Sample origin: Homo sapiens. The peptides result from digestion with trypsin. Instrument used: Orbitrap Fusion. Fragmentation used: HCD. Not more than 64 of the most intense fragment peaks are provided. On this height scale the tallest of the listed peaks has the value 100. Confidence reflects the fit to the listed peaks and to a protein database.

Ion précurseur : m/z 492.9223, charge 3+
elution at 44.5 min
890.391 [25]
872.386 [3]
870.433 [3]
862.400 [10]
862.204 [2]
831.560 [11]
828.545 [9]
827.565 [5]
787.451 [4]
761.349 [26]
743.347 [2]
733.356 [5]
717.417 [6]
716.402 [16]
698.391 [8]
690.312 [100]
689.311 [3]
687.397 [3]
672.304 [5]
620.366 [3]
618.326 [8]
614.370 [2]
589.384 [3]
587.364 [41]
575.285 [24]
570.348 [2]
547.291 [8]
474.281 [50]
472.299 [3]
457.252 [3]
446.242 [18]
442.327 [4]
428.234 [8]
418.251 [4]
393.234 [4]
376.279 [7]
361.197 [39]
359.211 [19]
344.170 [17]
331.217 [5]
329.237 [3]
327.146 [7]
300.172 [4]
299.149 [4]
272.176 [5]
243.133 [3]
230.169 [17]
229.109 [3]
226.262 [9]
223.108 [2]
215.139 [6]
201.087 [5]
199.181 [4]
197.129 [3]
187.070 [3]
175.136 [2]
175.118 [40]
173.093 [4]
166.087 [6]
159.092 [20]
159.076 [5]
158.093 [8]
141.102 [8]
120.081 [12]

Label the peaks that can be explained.
175.118 = y1+ +R, 361.197 = y2+ +W, 474.281 = y3+ +L, 587.364 = y4+ +L, 716.402 = y5+ +E, 787.451 = y6+ +A, 359.211 = b1+ +[+229.1629]-E, 446.242 = b2+ +S, 575.285 = b3+ +E, 690.312 = b4+ +D, 761.349 = b5+ +A, 890.391 = b6+ +E, 158.093 = y1-NH3+, 344.170 = y2-NH3+, 457.252 = y3-NH3+, 698.391 = y5-H2O+, 428.234 = b2-H2O+, 672.304 = b4-H2O+, 872.386 = b6-H2O+, 331.217 = a1+, 418.251 = a2+, 547.291 = a3+, 733.356 = a5+, 862.400 = a6+, 159.076 = DA-CO internal, 173.093 = AE-CO internal, 187.070 = DA internal, 201.087 = AE internal, 215.139 = EL-CO internal, 243.133 = EL internal, 272.176 = LW-CO internal, 300.172 = LW internal, 159.092 = imm. W, 230.169 = tag ion

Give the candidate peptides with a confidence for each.
* [+229.1629]-ESEDAELLWR: very strong

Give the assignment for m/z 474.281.
m/z: 474.281 | Ion: y3+ | Description: the last 3 residues (LWR), charge 1+

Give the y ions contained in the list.
y1, y2, y3, y4, y5 and y6.

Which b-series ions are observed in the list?
b1, b2, b3, b4, b5 and b6.